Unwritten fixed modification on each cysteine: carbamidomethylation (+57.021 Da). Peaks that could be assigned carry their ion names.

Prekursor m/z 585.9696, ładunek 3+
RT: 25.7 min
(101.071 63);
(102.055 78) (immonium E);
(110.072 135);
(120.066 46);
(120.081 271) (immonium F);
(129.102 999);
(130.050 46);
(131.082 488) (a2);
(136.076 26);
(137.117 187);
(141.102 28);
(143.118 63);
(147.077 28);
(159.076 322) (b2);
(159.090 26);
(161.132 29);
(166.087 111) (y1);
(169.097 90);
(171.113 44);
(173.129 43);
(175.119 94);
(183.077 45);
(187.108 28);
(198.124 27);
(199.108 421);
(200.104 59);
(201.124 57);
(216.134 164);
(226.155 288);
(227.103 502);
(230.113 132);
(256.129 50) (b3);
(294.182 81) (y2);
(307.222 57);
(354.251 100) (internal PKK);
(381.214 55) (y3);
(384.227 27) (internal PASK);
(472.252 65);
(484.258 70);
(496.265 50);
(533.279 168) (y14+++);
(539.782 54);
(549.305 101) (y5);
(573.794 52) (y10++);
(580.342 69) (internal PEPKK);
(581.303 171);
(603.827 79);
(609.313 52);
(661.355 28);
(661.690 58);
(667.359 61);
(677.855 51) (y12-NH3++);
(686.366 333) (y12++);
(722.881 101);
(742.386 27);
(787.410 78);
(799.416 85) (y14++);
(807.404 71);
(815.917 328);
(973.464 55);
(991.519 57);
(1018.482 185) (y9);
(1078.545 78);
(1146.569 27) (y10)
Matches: {"SAPEPKKPEENPASKF": "very strong"}
Modifications: none; Calculated monoisotopic mass: 1754.8839 Da; Precursor mass error: +1.7 ppm; Explained intensity: 34%; Protein: Eukaryotic translation initiation factor 4B (EIF4B, P23588); Location: 572-587; Organism: Homo sapiens; Observed mass: 1754.887 Da; Residues the ladder does not order: S1-A2, P5-K6, P8-N11, P12-A13

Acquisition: The sample was sourced from Homo sapiens. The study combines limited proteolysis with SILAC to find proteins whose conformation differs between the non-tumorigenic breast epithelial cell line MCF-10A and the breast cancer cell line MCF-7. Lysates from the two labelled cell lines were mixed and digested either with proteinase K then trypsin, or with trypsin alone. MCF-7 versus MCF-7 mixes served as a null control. Recorded for this sample: material: cell lysate; method: SILAC, Q Exactive; silac pair: MCF-10A vs MCF-7. Fragmentation by HCD.